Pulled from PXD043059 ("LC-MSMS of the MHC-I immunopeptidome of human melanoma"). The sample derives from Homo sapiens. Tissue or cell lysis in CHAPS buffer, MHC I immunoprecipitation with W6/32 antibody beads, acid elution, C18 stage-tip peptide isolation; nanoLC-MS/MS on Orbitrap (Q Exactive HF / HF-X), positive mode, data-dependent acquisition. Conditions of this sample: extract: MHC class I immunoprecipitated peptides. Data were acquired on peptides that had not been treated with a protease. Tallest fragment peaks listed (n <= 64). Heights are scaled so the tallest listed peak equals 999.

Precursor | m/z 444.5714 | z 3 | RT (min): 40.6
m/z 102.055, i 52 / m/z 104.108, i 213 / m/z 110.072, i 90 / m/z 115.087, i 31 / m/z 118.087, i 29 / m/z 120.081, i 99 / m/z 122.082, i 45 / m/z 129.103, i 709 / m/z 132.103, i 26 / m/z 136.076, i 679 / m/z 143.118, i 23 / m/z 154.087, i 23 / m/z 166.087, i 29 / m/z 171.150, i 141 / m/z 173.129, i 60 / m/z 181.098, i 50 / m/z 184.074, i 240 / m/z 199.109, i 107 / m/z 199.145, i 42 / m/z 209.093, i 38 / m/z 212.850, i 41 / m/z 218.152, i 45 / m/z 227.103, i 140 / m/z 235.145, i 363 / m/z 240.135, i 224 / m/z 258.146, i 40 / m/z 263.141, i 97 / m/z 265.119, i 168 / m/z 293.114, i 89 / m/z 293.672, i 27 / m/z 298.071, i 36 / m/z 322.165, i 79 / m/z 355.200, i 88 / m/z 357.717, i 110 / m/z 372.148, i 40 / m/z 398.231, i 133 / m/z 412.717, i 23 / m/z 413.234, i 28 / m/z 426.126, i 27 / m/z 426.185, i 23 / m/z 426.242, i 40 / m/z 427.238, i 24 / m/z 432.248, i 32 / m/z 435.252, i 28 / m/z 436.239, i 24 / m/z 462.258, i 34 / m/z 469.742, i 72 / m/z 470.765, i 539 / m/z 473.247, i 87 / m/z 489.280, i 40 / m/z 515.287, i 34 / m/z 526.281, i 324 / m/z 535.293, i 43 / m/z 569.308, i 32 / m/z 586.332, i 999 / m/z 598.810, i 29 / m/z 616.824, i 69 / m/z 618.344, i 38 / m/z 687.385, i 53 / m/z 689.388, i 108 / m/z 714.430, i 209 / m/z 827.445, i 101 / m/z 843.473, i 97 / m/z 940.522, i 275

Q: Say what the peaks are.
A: 102.055 [imm E]; 132.103 [y1]; 136.076 [imm Y]; 199.109 [internal EP-CO]; 209.093 [internal EP-H2O]; 227.103 [internal EP]; 235.145 [a2]; 240.135 [internal EK-H2O]; 258.146 [internal EK]; 263.141 [b2]; 265.119 [internal YE-CO]; 293.114 [internal YE]; 293.672 [y5 2+]; 355.200 [internal PEK]; 357.717 [y6 2+]; 413.234 [y7-H2O 2+]; 462.258 [y8-NH3 2+]; 470.765 [y8 2+]; 489.280 [y4]; 526.281 [y9-H2O 2+]; 535.293 [y9 2+]; 569.308 [y5-NH3]; 586.332 [y5]; 616.824 [y10 2+]; 714.430 [y6]; 843.473 [y7]; 940.522 [y8]

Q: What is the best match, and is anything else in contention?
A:
#1 VYEPEKPSRNL, 99%